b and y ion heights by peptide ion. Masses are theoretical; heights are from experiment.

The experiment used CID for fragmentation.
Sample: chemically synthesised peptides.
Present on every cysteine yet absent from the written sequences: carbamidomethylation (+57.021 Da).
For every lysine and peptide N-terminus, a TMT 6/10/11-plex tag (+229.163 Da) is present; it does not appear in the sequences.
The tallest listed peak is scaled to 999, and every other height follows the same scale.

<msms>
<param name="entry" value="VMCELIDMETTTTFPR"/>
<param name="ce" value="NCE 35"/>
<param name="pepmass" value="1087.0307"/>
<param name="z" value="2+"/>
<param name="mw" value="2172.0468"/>
<peak_mz>329.239 419.240 460.279 520.288 542.261 620.310 621.336 656.316 712.858 722.383 749.352 777.379 823.431 857.395 862.436 952.473 975.520 1090.547 1198.541 1221.588 1311.625 1350.630 1424.709 1451.678 1552.726 1553.752 1653.774 1713.782 1754.821 1844.823 1901.890 1998.942</peak_mz>
<y>190 60 250 50 10 280 180 10 20 200 879 50 759 70 999 200 729 310 779 220 480 400 400 130 40 230 20 190 10 420 10 30</y>
<ann>"b1" "y3" "b2" "y4" "y9++" "b3" "y5" "y11++" "y12++" "y6" "b4" "y13++" "y7" "y14++" "b5" "y8" "b6" "b7" "y10" "b8" "y11" "b9" "y12" "b10" "b11" "y13" "b12" "y14" "b13" "y15" "b14" "b15"</ann>
</msms>

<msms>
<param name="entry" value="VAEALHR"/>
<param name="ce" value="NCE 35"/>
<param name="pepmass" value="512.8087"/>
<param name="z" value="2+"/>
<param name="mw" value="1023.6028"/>
<peak_mz>175.119 312.178 313.174 329.239 348.693 400.276 425.262 496.299 529.318 600.355 625.342 696.379 713.440 850.498</peak_mz>
<y>430 70 30 270 10 180 250 729 519 320 100 569 999 599</y>
<ann>"y1" "y2" "y5++" "b1" "y6++" "b2" "y3" "y4" "b3" "b4" "y5" "y6" "b5" "b6"</ann>
</msms>

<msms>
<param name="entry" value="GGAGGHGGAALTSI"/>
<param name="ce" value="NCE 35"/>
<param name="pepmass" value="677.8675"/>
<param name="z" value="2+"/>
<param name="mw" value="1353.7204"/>
<peak_mz>287.192 344.213 362.190 390.701 415.250 426.220 442.235 461.738 470.746 472.272 504.303 506.265 518.280 529.293 534.775 568.804 575.340 612.320 632.361 666.352 689.383 723.374 780.395 826.442 851.432 883.463 922.469 940.485 1035.553 1136.601</peak_mz>
<y>20 20 20 80 20 360 10 999 30 20 190 30 649 70 30 280 70 370 30 160 30 50 20 30 120 20 110 30 90 10</y>
<ann>"b1" "b2" "b7++" "b8++" "b3" "b9++" "y10++" "b10++" "y11++" "b4" "y5" "y12++" "b11++" "b5" "y13++" "b12++" "y6" "b13++" "y7" "b6" "y8" "b7" "b8" "y9" "b9" "y10" "b10" "y11" "b11" "b12"</ann>
</msms>

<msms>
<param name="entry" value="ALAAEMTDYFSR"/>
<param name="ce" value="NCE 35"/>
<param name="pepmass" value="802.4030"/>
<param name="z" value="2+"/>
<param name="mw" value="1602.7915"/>
<peak_mz>301.207 409.219 414.291 485.328 556.366 572.283 685.408 687.310 788.357 816.449 917.496 919.398 1032.523 1048.440 1119.478 1190.515 1195.587 1303.599 1342.655 1429.687</peak_mz>
<y>180 20 210 220 150 999 320 50 70 90 60 200 879 110 190 230 80 190 40 50</y>
<ann>"b1" "y3" "b2" "b3" "b4" "y4" "b5" "y5" "y6" "b6" "b7" "y7" "b8" "y8" "y9" "y10" "b9" "y11" "b10" "b11"</ann>
</msms>

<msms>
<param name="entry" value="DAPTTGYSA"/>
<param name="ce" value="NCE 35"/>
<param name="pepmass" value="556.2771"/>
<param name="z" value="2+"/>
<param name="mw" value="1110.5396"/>
<peak_mz>177.087 340.150 345.197 397.172 416.234 498.219 513.287 599.267 614.335 696.320 715.382 772.404 935.467</peak_mz>
<y>155 44 89 44 67 244 67 22 244 111 133 466 999</y>
<ann>"y2" "y3" "b1" "y4" "b2" "y5" "b3" "y6" "b4" "y7" "b5" "b6" "b7"</ann>
</msms>